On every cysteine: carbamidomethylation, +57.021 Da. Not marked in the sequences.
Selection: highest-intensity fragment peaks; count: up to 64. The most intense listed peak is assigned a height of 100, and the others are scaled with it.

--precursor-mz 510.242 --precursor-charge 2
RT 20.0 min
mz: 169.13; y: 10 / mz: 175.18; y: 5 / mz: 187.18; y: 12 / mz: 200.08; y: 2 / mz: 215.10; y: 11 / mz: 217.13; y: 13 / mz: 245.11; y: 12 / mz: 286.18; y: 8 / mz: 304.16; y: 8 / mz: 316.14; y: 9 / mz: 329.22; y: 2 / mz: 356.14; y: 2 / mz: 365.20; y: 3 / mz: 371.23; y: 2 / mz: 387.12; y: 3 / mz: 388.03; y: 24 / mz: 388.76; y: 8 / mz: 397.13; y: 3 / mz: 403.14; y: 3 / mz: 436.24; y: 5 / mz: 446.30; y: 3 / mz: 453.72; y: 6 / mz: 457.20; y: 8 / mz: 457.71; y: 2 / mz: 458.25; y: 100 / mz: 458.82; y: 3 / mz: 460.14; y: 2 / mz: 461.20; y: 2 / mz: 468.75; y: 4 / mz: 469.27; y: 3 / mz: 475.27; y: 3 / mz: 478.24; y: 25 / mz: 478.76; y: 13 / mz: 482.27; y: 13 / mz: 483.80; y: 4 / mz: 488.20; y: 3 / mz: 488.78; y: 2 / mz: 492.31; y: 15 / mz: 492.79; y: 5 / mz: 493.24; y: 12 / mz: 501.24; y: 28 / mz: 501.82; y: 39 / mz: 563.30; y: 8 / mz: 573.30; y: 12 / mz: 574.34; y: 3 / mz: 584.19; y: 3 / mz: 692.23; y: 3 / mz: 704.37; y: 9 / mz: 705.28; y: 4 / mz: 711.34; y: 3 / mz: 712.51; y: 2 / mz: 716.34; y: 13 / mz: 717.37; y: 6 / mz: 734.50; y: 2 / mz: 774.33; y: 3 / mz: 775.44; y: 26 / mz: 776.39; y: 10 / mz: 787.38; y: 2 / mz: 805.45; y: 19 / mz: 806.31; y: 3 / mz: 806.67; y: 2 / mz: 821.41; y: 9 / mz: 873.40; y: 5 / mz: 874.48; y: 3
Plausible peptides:
1) LMAMHAAM(+15.99)K, probability 0.99
Modified residues: oxidation on M8
Share of listed intensity explained: 26%
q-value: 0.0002
Source protein: glutathione transferase (AB1Y20_009985, A0AB34K642)
Ion assignments: {"a2": 217.13, "b2": 245.11, "b3": 316.14, "y3": 365.20, "y4": 436.24, "y8 2+": 453.72, "prec-H2O 2+": 501.24, "y5": 573.30, "y5 iso1": 574.34, "b5": 584.19, "y6": 704.37, "y6 iso1": 705.28, "y7": 775.44, "y7 iso1": 776.39, "b8": 873.40, "b8 iso1": 874.48}

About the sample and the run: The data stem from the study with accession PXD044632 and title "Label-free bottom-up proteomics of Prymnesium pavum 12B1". The origin of the sample is Prymnesium parvum. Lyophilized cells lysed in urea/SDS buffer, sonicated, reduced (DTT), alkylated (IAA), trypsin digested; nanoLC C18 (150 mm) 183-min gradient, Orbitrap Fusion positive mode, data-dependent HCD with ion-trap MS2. Conditions of this sample: strain: 12B1; material: lyophilized cell pellet; extract: tryptic peptides (urea/SDS lysate). The enzyme used for digestion was trypsin. Recorded with CID fragmentation (instrument: Orbitrap Fusion). Low-resolution MS/MS; allow 0.5 m/z on fragment masses.